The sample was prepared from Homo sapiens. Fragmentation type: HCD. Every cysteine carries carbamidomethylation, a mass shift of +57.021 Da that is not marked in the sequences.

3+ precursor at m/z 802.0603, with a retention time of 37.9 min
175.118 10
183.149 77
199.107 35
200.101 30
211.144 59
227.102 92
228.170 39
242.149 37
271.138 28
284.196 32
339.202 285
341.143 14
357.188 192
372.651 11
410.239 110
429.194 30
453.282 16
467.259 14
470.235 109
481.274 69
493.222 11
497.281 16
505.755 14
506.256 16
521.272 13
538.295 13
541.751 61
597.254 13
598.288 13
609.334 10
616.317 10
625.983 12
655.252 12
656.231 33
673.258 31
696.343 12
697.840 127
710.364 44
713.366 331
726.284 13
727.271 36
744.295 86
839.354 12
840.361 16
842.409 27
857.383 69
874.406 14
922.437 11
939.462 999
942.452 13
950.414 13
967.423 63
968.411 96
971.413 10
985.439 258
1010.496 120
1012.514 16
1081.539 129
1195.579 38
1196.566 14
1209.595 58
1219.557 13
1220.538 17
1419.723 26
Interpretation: PENGSGMALQPLQAAPEPGAQGQR
P(correct): 99%
Molecular formula: C100H162N32O35S | Bond coverage: 14 of 23 | Source protein: Zinc transporter ZIP5 (SLC39A5, Q6ZMH5) | Residues: 332-355 | Taxon: Homo sapiens | Order taken from the database: P1-E2, G4-M7, P11-L12, G19-Q23
Annotation:
- 939.462: y9
- 713.366: y7
- 339.202: LQP internal
- 985.439: b10
- 357.188: y7(2+)
- 1081.539: y11
- 1010.496: y10
- 410.239: ALQP internal
- 470.235: y9(2+)
- 968.411: b10-NH3
- 227.102: b2
- 744.295: b8
- 183.149: PL-CO internal
- 481.274: PLQAA internal
- 857.383: b9
- 967.423: b10-H2O
- 211.144: PL internal
- 1209.595: y12
- 710.364: y14(2+)
- 1195.579: b12
- 242.149: LQ internal
- 727.271: b8-NH3
- 199.107: a2
- 656.231: b7-NH3
- 673.258: b7
- 200.101: QA internal
- 271.138: QAA internal
- 842.409: y8
- 1419.723: y14
- 506.256: y10(2+)+i
- 840.361: b9-NH3
- 467.259: QPLQ internal
- 505.755: y10(2+)
- 341.143: b3
- 726.284: b8-H2O
- 696.343: y7-NH3
- 655.252: b7-H2O
- 922.437: y9-NH3
- 616.317: y6
- 175.118: y1